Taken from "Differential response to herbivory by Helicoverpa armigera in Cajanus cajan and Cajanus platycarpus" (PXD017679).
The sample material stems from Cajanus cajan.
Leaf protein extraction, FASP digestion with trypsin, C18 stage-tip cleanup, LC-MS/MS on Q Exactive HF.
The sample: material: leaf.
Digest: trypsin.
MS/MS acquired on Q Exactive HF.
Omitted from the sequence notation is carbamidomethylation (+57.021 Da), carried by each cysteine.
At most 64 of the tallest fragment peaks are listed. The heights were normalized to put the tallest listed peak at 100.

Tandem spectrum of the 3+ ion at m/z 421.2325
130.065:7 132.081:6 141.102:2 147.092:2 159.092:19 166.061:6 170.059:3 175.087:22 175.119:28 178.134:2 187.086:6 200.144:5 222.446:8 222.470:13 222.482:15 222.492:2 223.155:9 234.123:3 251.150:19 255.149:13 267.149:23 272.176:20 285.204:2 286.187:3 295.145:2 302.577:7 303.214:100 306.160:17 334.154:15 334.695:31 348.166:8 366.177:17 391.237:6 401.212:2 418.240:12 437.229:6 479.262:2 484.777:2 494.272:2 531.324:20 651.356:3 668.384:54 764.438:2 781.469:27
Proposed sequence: FFWIHLDKR
Confidence: 99%
Mods: none
Elemental formula: C63H88N16O12
Calculated mass: 1260.6768 Da
Error: -0.9 ppm
Share of listed intensity explained: 74%
Bond coverage: 7 of 8
From protein: 4-(cytidine 5'-diphospho)-2-C-methyl-D-erythritol kinase (KK1_026872, A0A151S916)
Position in protein: 170-178
Observed mass: 1260.676 Da
Residues whose order the peaks leave open: none
Labelled peaks:
- 303.214: y2
- 668.384: y5
- 334.695: y5++
- 175.119: y1
- 781.469: y6
- 267.149: a2
- 531.324: y4
- 159.092: W immonium
- 251.150: internal-IH
- 366.177: internal-HLD
- 306.160: internal-FW-CO
- 334.154: internal-FW
- 418.240: y3
- 223.155: internal-IH-CO
- 391.237: y6++
- 437.229: internal-WIH
- 286.187: y2-NH3
- 651.356: y5-NH3
- 479.262: internal-IHLD
- 401.212: y3-NH3
- 494.272: internal-HLDK
- 764.438: y6-NH3
- 295.145: b2
- 285.204: y2-H2O